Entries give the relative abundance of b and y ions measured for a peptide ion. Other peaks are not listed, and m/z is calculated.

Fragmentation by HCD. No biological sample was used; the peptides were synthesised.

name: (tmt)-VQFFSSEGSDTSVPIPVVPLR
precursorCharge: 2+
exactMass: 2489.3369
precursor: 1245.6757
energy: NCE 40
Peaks
175.1190(31.0) <y1>
288.2030(2.0) <y2>
329.2386(88.0) <b1>
385.2558(45.0) <y3>
457.2972(100.0) <b2>
484.3242(15.0) <y4>
583.3926(2.0) <y5>
604.3656(58.0) <b3>
680.4454(55.0) <y6>
751.4340(41.0) <b4>
793.5294(5.0) <y7>
838.4661(26.0) <b5>
890.5822(63.0) <y8>
925.4981(15.0) <b6>
989.6506(12.0) <y9>
1054.5406(18.0) <b7>
1076.6826(16.0) <y10>
1111.5621(10.0) <b8>
1177.7303(90.0) <y11>
1198.5941(6.0) <b9>
1292.7573(8.0) <y12>
1313.6211(23.0) <b10>
1379.7893(7.0) <y13>
1414.6688(6.0) <b11>
1436.8108(29.0) <y14>
1501.7008(18.0) <b12>
1565.8534(10.0) <y15>
1600.7693(10.0) <b13>
1652.8854(14.0) <y16>
1739.9174(21.0) <y17>
1810.9060(3.0) <b15>
1886.9858(12.0) <y18>

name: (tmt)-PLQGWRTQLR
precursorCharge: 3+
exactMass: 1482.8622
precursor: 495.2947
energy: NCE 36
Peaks
175.1190(100.0) <y1>
288.2030(11.0) <y2>
327.2230(5.0) <b1>
337.2088(2.0) <y5 2+>
416.2616(12.0) <y3>
430.2485(2.0) <y6 2+>
440.3070(59.0) <b2>
458.7592(4.0) <y7 2+>
484.2874(16.0) <b6 2+>
517.3093(54.0) <y4>
522.7885(8.0) <y8 2+>
534.8112(8.0) <b7 2+>
568.3656(28.0) <b3>
579.3306(10.0) <y9 2+>
598.8405(67.0) <b8 2+>
625.3871(40.0) <b4>
655.3826(42.0) <b9 2+>
673.4104(2.0) <y5>
811.4664(9.0) <b5>
1157.6538(2.0) <y9>

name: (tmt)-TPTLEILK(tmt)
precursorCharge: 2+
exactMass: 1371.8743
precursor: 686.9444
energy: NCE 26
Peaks
331.2179(96.0) <b1>
376.2757(23.0) <y1>
489.3598(18.0) <y2>
521.8391(12.0) <y7 2+>
529.3184(4.0) <b3>
602.4438(16.0) <y3>
642.4024(8.0) <b4>
731.4865(13.0) <y4>
771.4450(15.0) <b5>
844.5705(5.0) <y5>
884.5291(11.0) <b6>
945.6182(3.0) <y6>
997.6131(12.0) <b7>
1042.6710(100.0) <y7>

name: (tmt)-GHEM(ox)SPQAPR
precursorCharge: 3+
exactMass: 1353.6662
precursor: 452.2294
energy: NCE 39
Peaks
175.1190(79.0) <y1>
212.6289(31.0) <b2 2+>
272.1717(17.0) <y2>
277.1502(85.0) <b3 2+>
284.6637(29.0) <y5 2+>
287.1917(24.0) <b1>
343.2088(32.0) <y3>
350.6679(43.0) <b4 2+>
424.2506(88.0) <b2>
471.2674(43.0) <y4>
553.2932(35.0) <b3>
568.3202(100.0) <y5>
655.3522(42.0) <y6>

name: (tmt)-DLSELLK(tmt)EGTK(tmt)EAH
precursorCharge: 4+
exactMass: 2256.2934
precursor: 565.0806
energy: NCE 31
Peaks
156.0768(39.0) <y1>
227.1139(11.0) <y2>
345.1971(4.0) <b1>
356.1565(3.0) <y3>
357.2108(2.0) <y4 2+>
407.7346(1.0) <y5 2+>
436.2454(8.0) <y6 2+>
490.9609(1.0) <y9 3+>
500.7667(1.0) <y7 2+>
528.6556(5.0) <y10 3+>
545.3132(2.0) <b3>
629.3946(6.0) <b7 2+>
634.7220(12.0) <b11 3+>
674.3558(10.0) <b4>
677.7362(54.0) <b12 3+>
679.3956(9.0) <y8 2+>
693.9159(8.0) <b8 2+>
701.4152(100.0) <b13 3+>
713.4144(1.0) <y4>
722.4266(3.0) <b9 2+>
735.9377(5.0) <y9 2+>
772.9504(2.0) <b10 2+>
787.4399(6.0) <b5>
814.4620(1.0) <y5>
871.4835(2.0) <y6>
900.5240(1.0) <b6>

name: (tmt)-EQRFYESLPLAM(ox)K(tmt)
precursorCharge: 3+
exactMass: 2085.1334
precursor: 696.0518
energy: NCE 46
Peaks
322.1899(33.3) <b3 2+>
359.2128(50.0) <b1>
376.2757(83.3) <y1>
395.7241(15.0) <b4 2+>
477.2558(15.0) <b5 2+>
487.2714(40.0) <b2>
523.3112(8.3) <y2>
541.7770(85.0) <b6 2+>
585.2931(100.0) <b7 2+>
594.3483(13.3) <y3>
641.8351(30.0) <b8 2+>
690.3615(28.3) <b9 2+>
746.9035(8.3) <b10 2+>
953.5042(10.0) <b5>
1082.5469(56.7) <b6>
1169.5789(51.7) <b7>
1282.6630(15.0) <b8>

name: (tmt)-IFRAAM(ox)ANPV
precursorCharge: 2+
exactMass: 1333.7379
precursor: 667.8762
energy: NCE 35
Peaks
215.1390(100.0) <y2>
329.1819(4.0) <y3>
343.2543(9.0) <b1>
394.7527(4.0) <b5 2+>
468.2704(4.0) <b6 2+>
503.7889(4.0) <b7 2+>
560.8104(33.0) <b8 2+>
609.3367(8.0) <b9 2+>
646.4238(2.0) <b3>
717.4609(1.0) <b4>
788.4980(2.0) <b5>
935.5334(2.0) <b6>
992.4982(2.0) <y9>
1006.5706(2.0) <b7>
1120.6135(12.0) <b8>

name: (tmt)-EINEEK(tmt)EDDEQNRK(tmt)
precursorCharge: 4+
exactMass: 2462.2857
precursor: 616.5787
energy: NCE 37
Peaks
266.6920(3.2) <y2 2+>
323.7135(2.1) <y3 2+>
359.2128(14.7) <b1>
376.2757(16.8) <y1>
387.7428(23.2) <y4 2+>
452.2641(100.0) <y5 2+>
472.2969(5.3) <b2>
509.7776(48.4) <y6 2+>
540.6299(10.5) <y9 3+>
567.2911(10.5) <y7 2+>
583.6442(9.5) <y10 3+>
586.3398(9.5) <b3>
601.3451(13.7) <b6 2+>
626.6583(4.2) <y11 3+>
631.8124(4.2) <y8 2+>
664.6727(4.2) <y12 3+>
665.8664(9.5) <b7 2+>
696.6797(4.2) <b13 3+>
702.3674(14.7) <y13 3+>
715.3824(11.6) <b4>
723.3798(40.0) <b8 2+>
780.8933(84.2) <b9 2+>
844.4250(7.4) <b5>
845.4146(25.3) <b10 2+>
909.4439(7.4) <b11 2+>
966.4654(4.2) <b12 2+>